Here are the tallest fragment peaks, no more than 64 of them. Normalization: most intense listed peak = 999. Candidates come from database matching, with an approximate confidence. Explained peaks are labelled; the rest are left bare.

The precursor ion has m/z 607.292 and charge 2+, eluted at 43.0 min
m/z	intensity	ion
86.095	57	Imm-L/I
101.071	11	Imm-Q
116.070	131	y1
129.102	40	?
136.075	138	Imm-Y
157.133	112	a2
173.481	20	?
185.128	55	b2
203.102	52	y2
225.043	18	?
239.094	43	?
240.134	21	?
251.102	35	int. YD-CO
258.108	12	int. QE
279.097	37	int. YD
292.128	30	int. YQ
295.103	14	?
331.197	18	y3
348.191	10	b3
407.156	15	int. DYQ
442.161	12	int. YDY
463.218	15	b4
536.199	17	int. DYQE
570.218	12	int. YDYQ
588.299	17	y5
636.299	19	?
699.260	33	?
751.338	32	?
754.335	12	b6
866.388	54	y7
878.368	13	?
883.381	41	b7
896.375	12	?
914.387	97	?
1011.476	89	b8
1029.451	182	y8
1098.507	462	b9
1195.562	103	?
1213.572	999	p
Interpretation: ALYDYQEKSP
How sure: 99%
PTMs: none
Chemical formula: C55H80N12O19
Theoretical neutral mass: 1212.5663 Da
Matched intensity: 85%
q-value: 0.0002
Protein's organism: Homo sapiens

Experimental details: Organism of origin: Homo sapiens. The spectra come from peptides that were not subjected to protease digestion. Run on Orbitrap Fusion.